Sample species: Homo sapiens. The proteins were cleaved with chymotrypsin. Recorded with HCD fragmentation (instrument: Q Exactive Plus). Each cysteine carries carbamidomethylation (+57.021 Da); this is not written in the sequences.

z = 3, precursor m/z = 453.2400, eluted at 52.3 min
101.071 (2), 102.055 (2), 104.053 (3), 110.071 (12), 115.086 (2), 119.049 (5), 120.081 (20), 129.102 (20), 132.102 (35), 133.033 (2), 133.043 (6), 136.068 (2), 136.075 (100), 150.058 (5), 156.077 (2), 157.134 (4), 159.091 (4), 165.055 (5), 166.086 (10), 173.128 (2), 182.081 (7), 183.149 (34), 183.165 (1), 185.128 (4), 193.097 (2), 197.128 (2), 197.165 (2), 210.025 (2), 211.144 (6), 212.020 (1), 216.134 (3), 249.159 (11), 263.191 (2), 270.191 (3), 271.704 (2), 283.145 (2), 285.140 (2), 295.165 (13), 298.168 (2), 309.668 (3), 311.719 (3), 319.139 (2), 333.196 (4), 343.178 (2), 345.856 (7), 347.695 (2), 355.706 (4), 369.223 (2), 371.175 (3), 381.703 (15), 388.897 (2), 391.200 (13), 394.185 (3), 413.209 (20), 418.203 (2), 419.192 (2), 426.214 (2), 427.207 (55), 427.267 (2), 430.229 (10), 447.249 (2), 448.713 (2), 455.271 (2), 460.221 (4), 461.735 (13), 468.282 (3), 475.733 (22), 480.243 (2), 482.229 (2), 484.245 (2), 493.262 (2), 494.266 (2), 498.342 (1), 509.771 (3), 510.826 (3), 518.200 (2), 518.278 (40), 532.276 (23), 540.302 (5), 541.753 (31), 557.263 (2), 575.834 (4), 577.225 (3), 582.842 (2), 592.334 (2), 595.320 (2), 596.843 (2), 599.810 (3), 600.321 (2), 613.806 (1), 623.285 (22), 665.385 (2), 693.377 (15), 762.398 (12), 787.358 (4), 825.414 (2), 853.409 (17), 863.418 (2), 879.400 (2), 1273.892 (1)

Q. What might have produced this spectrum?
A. IANRTHCPIYL 99%

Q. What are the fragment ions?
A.
m/z 110.071: immonium H
m/z 132.102: y1
m/z 133.043: immonium C(cam)
m/z 136.075: immonium Y
m/z 157.134: a2
m/z 185.128: b2
m/z 295.165: y2
m/z 371.175: int CPI
m/z 418.203: b7-H2O²⁺
m/z 427.207: b7²⁺
m/z 455.271: b4
m/z 475.733: b8²⁺
m/z 532.276: b9²⁺
m/z 613.806: b10²⁺
m/z 665.385: a6
m/z 693.377: b6
m/z 825.414: a7
m/z 853.409: b7

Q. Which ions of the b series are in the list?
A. b2, b4, b6, b7, b8, b9 and b10.

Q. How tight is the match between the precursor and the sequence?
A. Calc. m/z 453.2397, error +0.7 ppm.

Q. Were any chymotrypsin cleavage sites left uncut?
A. Cleavage was missed after Y10, for a total of 1.